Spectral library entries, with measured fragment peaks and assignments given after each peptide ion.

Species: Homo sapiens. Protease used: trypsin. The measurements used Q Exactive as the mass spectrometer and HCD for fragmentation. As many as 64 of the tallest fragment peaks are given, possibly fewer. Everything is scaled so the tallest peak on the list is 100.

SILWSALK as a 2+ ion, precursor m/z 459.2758
110.071	4	?
120.081	51	?
128.106	5	?
129.102	9	y1-H2O
130.065	5	?
130.086	8	y1-NH3
136.075	8	?
141.101	7	?
147.112	13	y1
159.077	3	internal-SA
159.091	6	immonium W
173.128	100	a2
175.119	4	?
178.681	3	?
201.123	17	b2
207.111	6	?
230.460	3	?
235.107	4	?
260.193	4	y2
272.126	4	?
300.169	4	internal-LW
310.654	3	?
314.208	3	b3
327.144	4	?
335.136	4	?
345.158	3	?
400.251	4	y4-H2O
418.263	13	y4
440.223	5	?
604.347	18	y5
717.427	26	y6
Chance of being right: 99%